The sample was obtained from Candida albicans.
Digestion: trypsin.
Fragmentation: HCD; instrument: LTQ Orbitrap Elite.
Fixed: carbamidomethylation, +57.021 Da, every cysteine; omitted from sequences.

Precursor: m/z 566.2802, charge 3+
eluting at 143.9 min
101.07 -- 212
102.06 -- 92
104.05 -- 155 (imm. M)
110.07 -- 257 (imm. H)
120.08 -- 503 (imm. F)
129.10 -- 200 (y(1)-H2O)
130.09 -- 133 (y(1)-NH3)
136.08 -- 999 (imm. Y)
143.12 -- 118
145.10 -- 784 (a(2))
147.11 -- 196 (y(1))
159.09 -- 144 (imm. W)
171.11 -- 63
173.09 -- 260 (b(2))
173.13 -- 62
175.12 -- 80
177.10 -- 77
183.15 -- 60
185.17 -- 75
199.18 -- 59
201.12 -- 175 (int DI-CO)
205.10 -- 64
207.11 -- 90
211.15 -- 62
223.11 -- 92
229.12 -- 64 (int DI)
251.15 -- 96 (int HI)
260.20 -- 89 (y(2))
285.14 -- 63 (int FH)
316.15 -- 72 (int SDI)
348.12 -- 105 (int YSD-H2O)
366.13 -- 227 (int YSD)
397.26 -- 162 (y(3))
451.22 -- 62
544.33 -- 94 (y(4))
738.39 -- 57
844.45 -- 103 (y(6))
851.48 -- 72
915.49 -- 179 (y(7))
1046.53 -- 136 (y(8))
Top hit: TAYSDIMANWFHIK
How sure: 99%
Modified residues: none | Elemental formula: C79H113N19O21S | Matched intensity: 79% | Backbone bonds with an ion: 8 of 13 | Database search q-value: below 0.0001 | Taxon: Candida albicans | Stretches of unproven order: T1-A2, Y3-I6, N9-W10